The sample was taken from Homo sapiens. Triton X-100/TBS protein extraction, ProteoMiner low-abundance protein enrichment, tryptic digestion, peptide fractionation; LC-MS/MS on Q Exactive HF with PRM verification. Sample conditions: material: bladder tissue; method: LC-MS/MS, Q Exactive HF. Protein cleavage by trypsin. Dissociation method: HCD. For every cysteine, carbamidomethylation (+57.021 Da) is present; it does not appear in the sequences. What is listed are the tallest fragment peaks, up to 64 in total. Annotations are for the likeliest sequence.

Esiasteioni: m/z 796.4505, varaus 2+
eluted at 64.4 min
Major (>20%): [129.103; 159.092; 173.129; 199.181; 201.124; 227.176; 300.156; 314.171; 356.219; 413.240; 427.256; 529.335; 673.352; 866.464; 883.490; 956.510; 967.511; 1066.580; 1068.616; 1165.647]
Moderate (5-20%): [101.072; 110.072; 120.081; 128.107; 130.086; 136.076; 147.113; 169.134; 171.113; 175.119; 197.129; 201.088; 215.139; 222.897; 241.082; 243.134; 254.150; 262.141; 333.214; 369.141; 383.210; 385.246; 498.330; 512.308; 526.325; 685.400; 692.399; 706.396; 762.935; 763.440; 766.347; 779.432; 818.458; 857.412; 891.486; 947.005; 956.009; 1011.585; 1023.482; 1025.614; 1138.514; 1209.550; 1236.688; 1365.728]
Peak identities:
147.113	y1 +K
333.214	y3 +SV
529.335	y5 +PV
692.399	y6 +Y
779.432	y7 +S
866.464	y8 +S
967.511	y9 +T
1066.580	y10 +V
1165.647	y11 +V
1236.688	y12 +A
1365.728	y13 +E
227.176	b2 +IL
356.219	b3 +E
427.256	b4 +A
526.325	b5 +V
129.103	y1-H2O
130.086	y1-NH3
512.308	y5-NH3
199.181	a2
498.330	a5
169.134	int(PV-CO)
171.113	int(AV)
173.129	int(VT-CO)
197.129	int(PV)
201.088	int(EA)
201.124	int(VT)
215.139	int(LE-CO)
243.134	int(LE)
300.156	int(EAV)
314.171	int(LEA)
413.240	int(LEAV)
136.076	immonium Y
Leading candidate: ILEAVVTSSYPVSVK, probability 99%
Mods: none | Calculated monoisotopic mass: 1590.8869 Da | Precursor mass error: -0.3 ppm | Share of listed intensity explained: 69% | Protein: Ubiquitin carboxyl-terminal hydrolase 35 (USP35, Q9P2H5) | Protein positions: 4-18 | Organism: Homo sapiens | Observed mass: 1590.886 Da